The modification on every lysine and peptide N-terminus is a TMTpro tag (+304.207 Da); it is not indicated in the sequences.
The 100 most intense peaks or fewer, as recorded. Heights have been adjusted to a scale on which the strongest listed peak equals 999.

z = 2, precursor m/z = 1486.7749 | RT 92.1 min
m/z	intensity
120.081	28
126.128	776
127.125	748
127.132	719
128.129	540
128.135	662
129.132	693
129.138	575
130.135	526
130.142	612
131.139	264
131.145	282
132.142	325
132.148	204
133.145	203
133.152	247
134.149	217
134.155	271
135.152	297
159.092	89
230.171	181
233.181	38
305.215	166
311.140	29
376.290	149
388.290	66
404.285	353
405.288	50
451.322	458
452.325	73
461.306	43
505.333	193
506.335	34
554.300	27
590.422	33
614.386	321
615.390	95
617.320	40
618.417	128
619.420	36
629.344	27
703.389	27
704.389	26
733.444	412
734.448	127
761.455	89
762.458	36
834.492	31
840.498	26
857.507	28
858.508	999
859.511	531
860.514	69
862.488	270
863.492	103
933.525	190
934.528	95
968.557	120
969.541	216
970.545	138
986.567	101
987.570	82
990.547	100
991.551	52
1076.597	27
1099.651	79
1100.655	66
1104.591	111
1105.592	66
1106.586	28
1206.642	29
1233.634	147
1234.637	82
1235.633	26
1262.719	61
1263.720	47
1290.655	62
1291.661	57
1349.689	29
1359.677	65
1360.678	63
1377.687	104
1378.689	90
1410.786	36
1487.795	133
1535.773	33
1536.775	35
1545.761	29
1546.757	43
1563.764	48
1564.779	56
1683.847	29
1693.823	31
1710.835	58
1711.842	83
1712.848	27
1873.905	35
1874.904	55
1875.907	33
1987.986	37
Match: VTLDEAGNEGSWFYIQPFYK
Estimated confidence: secure, 99%
Mods: only the fixed ones; Chemical formula: C128[13C]14H204N26[15N]4O39; Calculated mass: 2971.5253 Da; Explained intensity: 95%; Bond coverage: 19 of 19; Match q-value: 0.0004; Protein: Inositol 1,4,5-trisphosphate-gated calcium channel ITPR1 (Itpr1, P11881)
Annotation: 451.32 is y1, 614.39 is y2, 761.46 is y3, 858.51 is y4, 986.57 is y5, 1099.65 is y6, 1262.72 is y7, 404.29 is b1, 505.33 is b2, 618.42 is b3, 733.44 is b4, 862.49 is b5, 933.53 is b6, 990.55 is b7, 1104.59 is b8, 1233.63 is b9, 1290.66 is b10, 1377.69 is b11, 1563.76 is b12, 1710.84 is b13, 1873.91 is b14, 840.50 is y4-H2O, 969.54 is y5-NH3, 1359.68 is b11-H2O, 1545.76 is b12-H2O, 1693.82 is b13-NH3, 376.29 is a1, 590.42 is a3, 834.49 is a5, 1076.60 is a8, 1349.69 is a11, 1535.77 is a12, 311.14 is internal FY, 120.08 is Imm-F, 159.09 is Imm-W, 305.22 is intact tag, 126.13 is reporter ion, 127.13 is reporter ion, 127.13 is reporter ion, 128.13 is reporter ion, 128.14 is reporter ion, 129.13 is reporter ion, 129.14 is reporter ion, 130.14 is reporter ion, 130.14 is reporter ion, 131.14 is reporter ion, 131.15 is reporter ion, 132.14 is reporter ion, 132.15 is reporter ion, 133.15 is reporter ion, 133.15 is reporter ion, 134.15 is reporter ion, 134.16 is reporter ion, 135.15 is reporter ion, 405.29 is b1 M+1, 452.33 is y1 M+1, 506.34 is b2 M+1, 615.39 is y2 M+1, 619.42 is b3 M+1, 734.45 is b4 M+1, 762.46 is y3 M+1, 859.51 is y4 M+1, 860.51 is y4 M+2, 863.49 is b5 M+1, 934.53 is b6 M+1, 970.55 is y5-NH3 M+1, 987.57 is y5 M+1, 991.55 is b7 M+1, 1100.66 is y6 M+1, 1105.59 is b8 M+1, 1106.59 is b8 M+2, 1234.64 is b9 M+1, 1235.63 is b9 M+2, 1263.72 is y7 M+1, 1291.66 is b10 M+1, 1360.68 is b11-H2O M+1, 1378.69 is b11 M+1, 1536.78 is a12 M+1, 1546.76 is b12-H2O M+1, 1564.78 is b12 M+1, 1711.84 is b13 M+1, 1712.85 is b13 M+2, 1874.90 is b14 M+1, 1875.91 is b14 M+2

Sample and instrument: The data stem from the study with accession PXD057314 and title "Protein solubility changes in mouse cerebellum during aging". The specimen is from Mus musculus. Digestion: trypsin. Data were collected with HCD fragmentation on Orbitrap Exploris 480.